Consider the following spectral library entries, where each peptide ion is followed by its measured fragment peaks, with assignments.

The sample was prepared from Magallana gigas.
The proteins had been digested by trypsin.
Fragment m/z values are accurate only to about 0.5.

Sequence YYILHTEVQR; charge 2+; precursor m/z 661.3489
299.2: 11.13 [a2]
327.2: 15.37 [b2]
385.3: 6.94
440.3: 10.50 [b3]
441.4: 6.57
488.3: 5.42
489.3: 10.24
498.5: 12.30 [y8^2+]
528.3: 8.00
531.3: 9.67 [y4]
532.3: 5.68
538.6: 5.59
546.3: 5.16
568.5: 12.89
579.6: 6.15
604.0: 15.26
605.0: 5.21
611.5: 5.16
617.5: 6.05
626.4: 7.16
627.5: 7.95
628.5: 8.27
629.4: 5.14
630.4: 24.82
631.7: 25.17
632.4: 22.07 [y5]
633.4: 7.95 [y5 iso1]
639.1: 9.63
640.3: 9.10
642.5: 23.86
643.4: 46.63
644.4: 12.89
645.6: 5.62
646.6: 5.73
648.5: 5.25
649.3: 10.20
651.7: 43.60
652.5: 100.00 [p-18^2+]
653.3: 6.80
674.2: 8.14
690.4: 5.49 [b5]
691.3: 9.75
742.5: 5.84
756.5: 7.88
757.5: 5.44
766.9: 5.14
768.9: 6.61
769.5: 36.67 [y6]
770.4: 10.87 [y6 iso1]
791.6: 6.35 [b6]
803.5: 6.43
809.1: 14.82
824.1: 13.82
825.2: 6.73
842.8: 6.21
843.4: 15.56
844.4: 9.03
882.5: 21.34 [y7]
883.5: 7.84 [y7 iso1]
897.7: 5.94
898.6: 5.25
930.5: 8.06
972.4: 6.55
995.5: 7.62
Probability correct: 99%

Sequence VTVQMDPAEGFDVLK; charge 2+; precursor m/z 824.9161
268.2: 6.44
339.2: 19.21
438.3: 25.81
456.3: 5.62 [y4-18]
474.3: 8.97 [y4]
475.3: 4.65
536.4: 5.57
537.3: 5.03
559.2: 7.29 [b5]
561.2: 4.97
579.1: 15.14
585.3: 14.25
598.4: 6.41
603.2: 6.05 [y5-18]
656.3: 5.31 [b6-18]
666.6: 8.97
674.3: 19.82 [b6]
675.5: 21.44 [y12^2+]
676.4: 6.87
678.4: 11.91 [y6]
679.4: 9.25
693.4: 4.63
712.5: 15.28
716.9: 5.13
719.1: 14.09
724.7: 6.60 [y13^2+]
725.5: 27.00
738.2: 12.76
757.3: 14.87
758.4: 7.80
807.5: 25.12 [y7]
808.4: 16.55 [y7 iso1]
813.7: 6.83
816.1: 24.48 [p-18^2+]
817.0: 14.34
880.5: 5.91
894.3: 7.83
920.4: 16.60
921.5: 7.03
951.4: 6.32
971.4: 5.73 [b9]
972.4: 5.59
975.5: 52.25 [y9]
976.4: 54.15
977.5: 13.02
986.6: 10.50
1025.9: 6.03
1048.5: 100.00
1049.5: 6.37
1072.4: 34.67
1073.4: 15.21
1090.5: 38.35 [y10]
1091.5: 35.50
1092.5: 12.52
1176.5: 5.28
1177.5: 4.89
1187.5: 5.31
1195.6: 48.78
1221.5: 17.42 [y11]
1222.5: 27.20
1223.5: 12.36
1294.6: 7.96
1350.6: 5.60
1503.7: 4.79
Probability correct: 99%

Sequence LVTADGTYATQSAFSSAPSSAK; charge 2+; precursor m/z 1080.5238
489.3: 100.00 [y5]
560.4: 43.99 [y6]
647.3: 36.21 [y7]
648.3: 14.64 [y7 iso1]
734.4: 80.37 [y8]
735.4: 19.97 [y8 iso1]
776.7: 13.12
779.5: 27.83
785.5: 14.56
803.5: 26.03 [b8-18]
810.5: 13.92
817.3: 14.95
835.4: 16.78
862.3: 21.96
874.5: 20.76 [b9-18]
875.4: 17.42
880.6: 30.22
881.5: 51.71 [y9]
882.4: 25.29 [y9 iso1]
892.7: 22.99
912.5: 16.78
930.5: 24.98
931.5: 15.83
948.5: 16.55
952.5: 27.05 [y10]
953.6: 19.89 [y10 iso1]
965.7: 38.35
966.6: 15.11
974.8: 33.74 [y20^2+]
975.7: 27.76
1039.4: 96.73 [y11]
1040.4: 55.47 [y11 iso1]
1041.3: 16.55
1048.8: 13.28
1053.5: 13.68
1062.7: 75.98
1063.4: 60.79
1103.6: 22.67 [b11-18]
1121.6: 21.96 [b11]
1150.5: 15.43
1167.6: 33.57 [y12]
1168.6: 29.52 [y12 iso1]
1261.7: 16.63 [b13-18]
1262.6: 12.89
1268.6: 76.76 [y13]
1269.6: 43.99 [y13 iso1]
1270.5: 19.25
1279.7: 17.98 [b13]
1339.7: 81.79 [y14]
1340.7: 51.17 [y14 iso1]
1408.8: 21.88 [b14-18]
1409.7: 31.27 [b14-17]
1426.7: 18.46 [b14]
1473.9: 23.63
1502.8: 29.52 [y15]
1503.8: 33.64 [y15 iso1]
1635.7: 14.95
1637.1: 15.91
1653.7: 34.06
1654.9: 25.54
1655.8: 17.82
1660.8: 18.70 [y17]
1672.0: 33.33 [b17]
1672.8: 18.77 [b17 iso1]
Probability correct: 99%